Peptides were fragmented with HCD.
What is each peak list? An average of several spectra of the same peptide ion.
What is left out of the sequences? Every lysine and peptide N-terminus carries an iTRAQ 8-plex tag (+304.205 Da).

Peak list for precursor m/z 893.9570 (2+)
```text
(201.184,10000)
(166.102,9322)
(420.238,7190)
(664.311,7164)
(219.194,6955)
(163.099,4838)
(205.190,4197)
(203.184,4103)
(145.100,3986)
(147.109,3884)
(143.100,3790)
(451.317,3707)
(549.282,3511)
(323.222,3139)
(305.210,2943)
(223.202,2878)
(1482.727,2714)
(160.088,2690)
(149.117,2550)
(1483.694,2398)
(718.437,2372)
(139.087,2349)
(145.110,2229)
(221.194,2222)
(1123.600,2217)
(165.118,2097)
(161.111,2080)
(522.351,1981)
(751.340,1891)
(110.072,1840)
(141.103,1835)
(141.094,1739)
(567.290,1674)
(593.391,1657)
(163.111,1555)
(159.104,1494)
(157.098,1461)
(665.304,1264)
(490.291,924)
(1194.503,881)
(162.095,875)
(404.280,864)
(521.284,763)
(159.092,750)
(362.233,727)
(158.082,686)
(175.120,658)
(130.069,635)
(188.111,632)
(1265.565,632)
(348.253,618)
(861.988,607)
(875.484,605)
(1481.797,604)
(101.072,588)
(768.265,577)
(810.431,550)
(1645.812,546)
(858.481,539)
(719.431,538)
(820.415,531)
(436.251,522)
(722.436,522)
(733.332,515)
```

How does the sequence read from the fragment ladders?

Charge 2+ and m/z 893.9570 put the neutral mass of the precursor at 1785.899 Da.

y series, read from the C-terminus, starting from water plus a proton (19.018):
y1 451.317: +432.299 = K(+304.21)
y2 522.351: +71.034 = A
y3 593.391: +71.040 = A
y4 722.436: +129.045 = E
y 1123.600: +401.164 = a gap (residues unknown)
Whole peptide (MH+) minus the last y ion: 663.31 = a gap (residues unknown)

b series, read from the N-terminus, beginning at a proton (1.007):
b1 420.238: +419.231 = D with the terminal +304.21
b2 549.282: +129.044 = E
b3 664.311: +115.029 = maybe D
b4 751.340: +87.029 = S
b 1265.565: +514.225 = a gap (residues unknown)
Gap from the last b ion to MH+ - H2O: 503.33 = a gap that may be A + K(+304.21) (this step gives no order)

From b 751.340, y 722.436 and the neutral mass: 314.14 = a gap that may be Q + W (this step gives no order)

From these steps alone: DE<gap 115.029>S<gap 314.14>EAAK.

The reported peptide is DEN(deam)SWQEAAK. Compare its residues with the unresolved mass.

Gap 115.029 -> N(deam) (115.027)
Gap 314.14 -> WQ (314.138)
The whole peptide comes to 1785.899 Da, against 1785.899 measured.

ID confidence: 99%
Peak identities: 420.238 [b1], 664.311 [b3], 451.317 [y1], 549.282 [b2], 305.210 [intact tag], 1123.600 [y7], 522.351 [y2], 751.340 [b4], 593.391 [y3], 665.304 [b3 isotope], 521.284 [a2], 159.092 [imm(W)], 1265.565 [b8], 101.072 [imm(Q)], 722.436 [y4], 733.332 [b4-H2O]